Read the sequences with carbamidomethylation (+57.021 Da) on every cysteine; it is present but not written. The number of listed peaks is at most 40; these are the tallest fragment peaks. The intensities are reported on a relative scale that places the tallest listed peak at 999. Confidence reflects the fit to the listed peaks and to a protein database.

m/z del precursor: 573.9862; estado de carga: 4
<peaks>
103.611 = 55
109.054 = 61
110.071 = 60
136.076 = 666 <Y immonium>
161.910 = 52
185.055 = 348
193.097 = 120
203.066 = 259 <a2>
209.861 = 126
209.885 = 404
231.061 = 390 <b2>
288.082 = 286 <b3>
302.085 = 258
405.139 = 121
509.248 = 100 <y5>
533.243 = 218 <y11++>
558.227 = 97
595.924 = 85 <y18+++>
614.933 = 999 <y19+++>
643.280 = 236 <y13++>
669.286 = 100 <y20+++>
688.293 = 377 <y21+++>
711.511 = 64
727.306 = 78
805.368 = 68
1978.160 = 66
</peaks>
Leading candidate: DDGYGGGRDDGYGGGRNDGYGGR
Certainty: 0.90
Alternative assignments: none
Modified residues: none
Elemental formula: C91H129N33O38
Matched intensity: 65%
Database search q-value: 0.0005
Measured neutral mass: 2291.916 Da
Order taken from the database: G6-D10, G11-Y12, G13-D18, G19-R23

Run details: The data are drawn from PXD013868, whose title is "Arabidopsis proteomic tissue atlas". Sampled organism(s): Arabidopsis thaliana. Experimental condition: strain: Columbia-0; genotype: wild type. Protease for the digest: trypsin. The fragmentation method was HCD, and the measurements were made on Q Exactive HF.